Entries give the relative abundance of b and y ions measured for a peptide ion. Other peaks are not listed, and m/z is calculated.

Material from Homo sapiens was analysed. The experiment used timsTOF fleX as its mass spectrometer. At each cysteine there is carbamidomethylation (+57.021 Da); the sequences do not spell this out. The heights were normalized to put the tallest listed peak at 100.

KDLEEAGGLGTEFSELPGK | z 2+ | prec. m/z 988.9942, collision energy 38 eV
301.187	53	y3
686.336	59	b6
743.357	80	b7
970.484	100	b10
1064.526	67	y10
1071.532	48	b11

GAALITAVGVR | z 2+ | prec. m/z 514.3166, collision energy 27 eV
313.187	11	b4
331.209	9	y3
426.271	6	b5
430.277	12	y4
501.314	13	y5
527.319	4	b6
602.362	100	y6
697.424	9	b8
715.446	83	y7
828.530	35	y8
899.567	10	y9

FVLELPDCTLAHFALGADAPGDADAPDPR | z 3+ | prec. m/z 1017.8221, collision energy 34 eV
360.228	65	b3
484.251	41	y4
489.271	75	b4
505.731	90	y10^2
555.289	55	y5
598.763	90	y12^2
602.355	100	b5
670.315	95	y6
741.353	49	y7
814.435	37	b7
856.380	11	y8
864.445	90	b15^2
928.474	46	b17^2
988.977	95	y20^2
1010.454	24	y10
1021.506	75	b19^2
1081.491	47	y11
1119.516	11	y22^2
1225.556	89	y24^2
1282.098	24	y25^2
1284.607	39	b25^2
1324.576	64	y14
1346.619	64	y26^2
1403.161	76	y27^2

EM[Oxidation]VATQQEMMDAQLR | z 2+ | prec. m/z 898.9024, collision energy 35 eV
277.085	62	b2
376.154	75	b3
487.299	14	y4
548.238	16	b5
602.326	32	y5
733.366	62	y6
864.407	100	y7
993.449	95	y8
1064.439	79	b9
1121.508	81	y9
1249.566	16	y10
1350.614	51	y11

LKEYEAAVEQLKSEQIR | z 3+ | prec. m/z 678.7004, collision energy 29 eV
242.186	17	b2
371.229	49	b3
501.291	71	y8^2
545.304	50	y4
565.812	100	y9^2
615.346	40	y10^2
632.336	33	y5
650.865	71	y11^2
663.335	10	b5
686.383	63	y12^2
734.372	8	b6
750.904	61	y13^2
760.431	22	y6
805.409	18	b7
832.436	46	y14^2
873.515	50	y7
896.957	64	y15^2
904.477	46	b8
961.005	39	y16^2
1033.520	38	b9
1229.685	22	y10

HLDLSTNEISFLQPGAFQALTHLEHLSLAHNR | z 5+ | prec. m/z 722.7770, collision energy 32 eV
251.150	47	b2
455.717	100	b8^2
474.262	62	y8^2
566.293	12	b5
663.855	52	y11^2
667.341	53	b6
697.374	51	y6
714.379	92	y12^2
781.384	23	b7
910.427	88	b8
1023.511	30	b9
1056.558	56	y19^2
1110.543	27	b10
1120.588	56	y20^2
1257.611	26	b11

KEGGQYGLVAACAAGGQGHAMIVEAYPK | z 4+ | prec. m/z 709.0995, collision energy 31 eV
360.669	40	b7^2
417.211	32	b8^2
466.745	36	b9^2
478.266	36	y4
500.246	32	b5
502.264	72	b10^2
537.783	32	b11^2
579.802	20	y10^2
607.309	25	y5
608.313	30	y11^2
617.798	42	b12^2
653.316	28	b13^2
663.310	9	b6
672.342	15	y12^2
700.853	21	y13^2
706.377	29	y6
720.331	39	b7
729.364	27	y14^2
764.883	73	y15^2
800.401	100	y16^2
819.461	5	y7
833.415	86	b8
880.416	50	y17^2
915.935	71	y18^2
932.484	40	b9
942.445	30	b20^2
951.453	26	y19^2
1000.988	21	y20^2
1003.521	17	b10
1021.539	4	y9
1074.558	48	b11
1215.619	19	y11

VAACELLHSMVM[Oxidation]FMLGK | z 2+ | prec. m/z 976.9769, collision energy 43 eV
317.218	97	y3
448.259	76	y4
595.327	61	y5
644.307	64	b6
742.363	51	y6
757.391	36	b7
1196.562	100	y10
1211.591	89	b11

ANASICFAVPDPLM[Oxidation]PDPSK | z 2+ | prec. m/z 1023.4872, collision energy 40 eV
543.277	68	y5
764.340	47	b7
934.445	100	b9
1015.477	81	y9
1031.498	72	b10
1112.529	81	y10
1211.598	35	y11

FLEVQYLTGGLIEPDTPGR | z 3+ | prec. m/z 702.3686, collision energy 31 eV
261.160	16	b2
329.193	19	y3
390.202	24	b3
430.241	24	y4
489.271	19	b4
499.269	21	y9^2
545.268	30	y5
606.815	28	y12^2
617.329	22	b5
642.321	100	y6
771.363	47	y7
780.393	24	b6
884.447	28	y8
893.477	12	b7
994.524	4	b8
997.531	8	y9
1051.546	20	b9
1054.553	4	y10
1108.567	4	b10
1111.574	8	y11
1221.651	24	b11
1334.735	9	b12

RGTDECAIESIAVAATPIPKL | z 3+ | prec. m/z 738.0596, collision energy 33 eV
357.250	36	y3
452.203	79	b8^2
516.724	79	b9^2
559.247	48	b5
560.240	85	b10^2
567.386	42	y5
616.782	100	b11^2
652.301	74	b12^2
668.434	43	y6
701.835	90	b13^2
719.278	21	b6
737.354	25	b14^2
739.471	49	y7
772.872	56	b15^2
790.315	10	b7
810.508	58	y8
823.396	94	b16^2
903.399	23	b8
909.577	30	y9
976.991	78	b19^2
980.614	24	y10
1032.442	48	b9
1119.474	46	b10
1232.558	42	b11
1303.595	8	b12

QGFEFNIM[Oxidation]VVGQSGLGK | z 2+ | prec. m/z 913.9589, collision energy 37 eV
461.272	71	y5
609.267	100	b5
646.352	78	y7
723.310	20	b6
745.420	100	y8
836.394	73	b7
844.489	86	y9
991.524	18	y10
1104.608	90	y11
1181.566	61	b10

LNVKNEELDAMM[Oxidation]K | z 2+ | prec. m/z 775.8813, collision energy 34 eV
294.148	100	y2
496.226	63	y4
569.341	20	b5
698.383	50	b6
853.379	26	y7
940.510	10	b8
1096.465	44	y9
1224.560	9	y10
1257.614	20	b11
1323.628	33	y11
1404.650	36	b12

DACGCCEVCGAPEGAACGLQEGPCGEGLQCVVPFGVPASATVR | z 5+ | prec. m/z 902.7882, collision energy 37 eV
347.102	93	b3
351.201	87	y7^2
375.235	89	y3
446.272	61	y4
533.304	24	y5
551.306	74	y11^2
564.154	60	b5
600.840	86	y12^2
604.341	100	y6
701.394	61	y7
724.185	56	b6
853.227	31	b7
857.484	44	y9
952.296	42	b8
1004.552	55	y10
1101.046	39	y21^2
1101.605	98	y11
1112.326	11	b9
1169.348	11	b10
1194.078	97	y23^2
1200.674	29	y12
1240.385	41	b11
1258.107	24	y24^2
1337.438	55	b12
1665.576	29	b16